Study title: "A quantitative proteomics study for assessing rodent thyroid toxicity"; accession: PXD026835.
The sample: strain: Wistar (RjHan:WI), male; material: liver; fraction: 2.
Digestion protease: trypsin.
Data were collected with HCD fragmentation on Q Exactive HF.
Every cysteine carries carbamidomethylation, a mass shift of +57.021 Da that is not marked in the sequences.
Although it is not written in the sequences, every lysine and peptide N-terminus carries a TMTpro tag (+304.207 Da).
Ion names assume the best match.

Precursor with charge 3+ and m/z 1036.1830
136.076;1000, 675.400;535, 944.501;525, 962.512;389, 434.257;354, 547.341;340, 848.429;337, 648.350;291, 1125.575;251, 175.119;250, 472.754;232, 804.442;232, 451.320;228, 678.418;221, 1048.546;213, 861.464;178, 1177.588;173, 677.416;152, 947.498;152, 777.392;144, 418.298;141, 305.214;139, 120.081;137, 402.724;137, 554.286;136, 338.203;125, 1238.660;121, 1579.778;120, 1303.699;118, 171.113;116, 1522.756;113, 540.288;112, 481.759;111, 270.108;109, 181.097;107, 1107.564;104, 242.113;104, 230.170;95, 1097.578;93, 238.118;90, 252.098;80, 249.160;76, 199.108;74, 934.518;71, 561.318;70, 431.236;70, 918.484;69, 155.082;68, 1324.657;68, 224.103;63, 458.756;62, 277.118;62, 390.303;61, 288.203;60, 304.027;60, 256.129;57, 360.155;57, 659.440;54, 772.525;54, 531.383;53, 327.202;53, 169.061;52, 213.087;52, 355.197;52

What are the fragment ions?
  120.081 immonium F
  136.076 immonium Y
  155.082 internal GP
  171.113 internal VA
  175.119 y1
  181.097 internal PT-H2O
  199.108 internal PT
  238.118 internal GPT-H2O
  256.129 internal GPT
  277.118 internal FE
  288.203 y2
  305.214 cleaved tag
  434.257 b1
  547.341 b2
  561.318 y4
  648.350 y5
  675.400 b3
  777.392 y6
  804.442 b4
  848.429 y7
  861.464 b5
  934.518 a6
  944.501 b6-H2O
  947.498 y8
  962.512 b6
  1048.546 y9
  1097.578 a7
  1107.564 b7-H2O
  1125.575 b7
  1177.588 y10
  1238.660 b8
  1324.657 y11
  1522.756 y13
  1579.778 y14

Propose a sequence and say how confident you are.
1. ELQEGTYIMSAGPTFETVAESCLLR - 99%